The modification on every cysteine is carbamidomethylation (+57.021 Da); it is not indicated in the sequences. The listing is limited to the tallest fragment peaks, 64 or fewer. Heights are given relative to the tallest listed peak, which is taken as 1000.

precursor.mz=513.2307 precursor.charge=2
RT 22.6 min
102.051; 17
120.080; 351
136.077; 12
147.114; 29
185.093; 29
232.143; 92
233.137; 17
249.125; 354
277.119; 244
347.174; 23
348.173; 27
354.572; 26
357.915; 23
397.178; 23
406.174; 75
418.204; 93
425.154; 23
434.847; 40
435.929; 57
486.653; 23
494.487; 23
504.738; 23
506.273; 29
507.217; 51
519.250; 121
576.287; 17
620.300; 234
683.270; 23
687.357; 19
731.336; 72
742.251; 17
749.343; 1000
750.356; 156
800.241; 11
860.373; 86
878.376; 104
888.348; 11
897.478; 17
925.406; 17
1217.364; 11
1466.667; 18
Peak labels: 120.080 immonium F | 232.143 y2 | 249.125 a2 | 277.119 b2 | 347.174 y3 | 418.204 y4 | 507.217 b4 | 519.250 y5 | 620.300 y6 | 731.336 y7-H2O | 749.343 y7 | 860.373 y8-H2O | 878.376 y8
Peptide matches:
1) FEETTADGR (prob. 0.99)
Chemical formula: C42H64N12O18 | Protein match: Fatty acid-binding protein 5 (FABP5, Q01469) | Residues: 73-81 | Residues whose order the peaks leave open: G8-R9

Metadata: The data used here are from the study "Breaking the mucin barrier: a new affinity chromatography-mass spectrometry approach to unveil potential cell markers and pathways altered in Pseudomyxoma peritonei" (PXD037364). Species in the dataset: Homo sapiens and Trypanosoma cruzi cruzi. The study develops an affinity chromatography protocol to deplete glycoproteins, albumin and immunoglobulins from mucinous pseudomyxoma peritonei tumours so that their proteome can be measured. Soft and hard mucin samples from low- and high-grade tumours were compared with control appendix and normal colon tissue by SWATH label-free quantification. Enzyme used for proteolysis: trypsin. The data come from TripleTOF 6600.